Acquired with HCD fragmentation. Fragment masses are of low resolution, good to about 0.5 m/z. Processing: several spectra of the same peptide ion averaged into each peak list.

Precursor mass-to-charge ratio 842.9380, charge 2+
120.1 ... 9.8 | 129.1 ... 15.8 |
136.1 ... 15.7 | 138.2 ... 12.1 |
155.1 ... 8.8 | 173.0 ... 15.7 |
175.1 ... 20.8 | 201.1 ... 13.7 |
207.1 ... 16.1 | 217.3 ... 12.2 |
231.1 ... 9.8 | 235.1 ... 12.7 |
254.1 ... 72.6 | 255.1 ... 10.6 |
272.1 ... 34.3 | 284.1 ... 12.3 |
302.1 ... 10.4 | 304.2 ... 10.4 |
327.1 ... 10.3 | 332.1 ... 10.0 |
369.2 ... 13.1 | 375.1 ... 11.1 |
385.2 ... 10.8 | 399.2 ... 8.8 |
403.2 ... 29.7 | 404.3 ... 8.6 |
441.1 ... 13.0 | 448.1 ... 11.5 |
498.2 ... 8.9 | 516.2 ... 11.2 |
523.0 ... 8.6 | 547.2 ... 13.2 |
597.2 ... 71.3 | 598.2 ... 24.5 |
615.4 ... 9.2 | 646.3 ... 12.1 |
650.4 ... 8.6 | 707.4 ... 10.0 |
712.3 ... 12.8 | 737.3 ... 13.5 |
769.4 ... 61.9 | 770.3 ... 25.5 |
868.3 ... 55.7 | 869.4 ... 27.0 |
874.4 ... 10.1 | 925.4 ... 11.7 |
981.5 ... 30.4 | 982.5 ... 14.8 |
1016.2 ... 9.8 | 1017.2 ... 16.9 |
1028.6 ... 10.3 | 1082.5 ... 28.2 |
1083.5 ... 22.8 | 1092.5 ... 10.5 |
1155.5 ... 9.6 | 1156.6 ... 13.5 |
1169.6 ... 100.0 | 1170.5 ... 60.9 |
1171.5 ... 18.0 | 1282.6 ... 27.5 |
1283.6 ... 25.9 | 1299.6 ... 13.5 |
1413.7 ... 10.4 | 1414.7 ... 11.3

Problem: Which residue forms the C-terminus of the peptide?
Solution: Arginine (R).

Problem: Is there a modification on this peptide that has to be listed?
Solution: Modifications to report: none.

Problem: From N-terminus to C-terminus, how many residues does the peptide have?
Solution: 16 residues.

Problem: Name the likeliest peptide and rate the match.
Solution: ATVMISTLVGDGVHER
Chance of being right: 99%

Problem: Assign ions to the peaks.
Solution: 155.1 = b2-H2O | 173.0 = b2 | 175.1 = y1 | 254.1 = b3-H2O | 272.1 = b3 | 304.2 = y2 | 375.1 = a4 | 385.2 = b4-H2O | 403.2 = b4 | 404.3 = b4 M+1 | 441.1 = y3 | 498.2 = b5-H2O | 516.2 = b5 | 597.2 = y5 | 598.2 = y5 M+1 | 707.4 = y13++ | 712.3 = y6 | 769.4 = y7 | 770.3 = y7 M+1 | 868.3 = y8 | 869.4 = y8 M+1 | 981.5 = y9 | 982.5 = y9 M+1 | 1082.5 = y10 | 1083.5 = y10 M+1 | 1169.6 = y11 | 1170.5 = y11 M+1 | 1282.6 = y12 | 1283.6 = y12 M+1 | 1413.7 = y13 | 1414.7 = y13 M+1

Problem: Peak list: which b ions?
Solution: b2, b3, b4 and b5.

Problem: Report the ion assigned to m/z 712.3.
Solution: Ion: y6. m/z: 712.3. Corresponds to the last 6 residues (DGVHER), charge 1+.